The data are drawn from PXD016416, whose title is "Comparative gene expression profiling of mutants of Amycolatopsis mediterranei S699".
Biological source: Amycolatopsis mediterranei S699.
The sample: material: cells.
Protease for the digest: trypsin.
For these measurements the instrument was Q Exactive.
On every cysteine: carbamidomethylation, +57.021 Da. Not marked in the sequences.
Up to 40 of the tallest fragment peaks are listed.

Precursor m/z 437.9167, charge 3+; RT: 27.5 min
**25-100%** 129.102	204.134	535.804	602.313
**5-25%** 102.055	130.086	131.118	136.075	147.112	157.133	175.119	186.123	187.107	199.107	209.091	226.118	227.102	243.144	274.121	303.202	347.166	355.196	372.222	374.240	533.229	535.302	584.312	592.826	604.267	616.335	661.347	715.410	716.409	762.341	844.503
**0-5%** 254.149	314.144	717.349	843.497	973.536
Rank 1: KNPEKVNQAVGK
Certainty: 99%
Elemental formula: C56H98N18O18 | Precursor error: -1.8 ppm | Bonds covered: 8 of 11 | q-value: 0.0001 | From protein: MT0933-like antitoxin protein (RAM_15270, A0A9R0NVT5) | Protein's organism: Amycolatopsis mediterranei | Precursor neutral mass: 1310.728 Da | Stretches of unproven order: K1-N2, P3-E4, N7-Q8
Peak assignments: 129.10 y1-H2O, 204.13 y2, 187.11 y2-NH3, 147.11 y1, 130.09 y1-NH3, 226.12 b2-NH3, 303.20 y3, 535.30 y10^2, 616.34 y6, 243.14 b2, 374.24 y4, 355.20 internal PEK, 186.12 y2-H2O, 715.41 y7, 102.06 immonium E, 843.50 y8, 314.14 internal NQA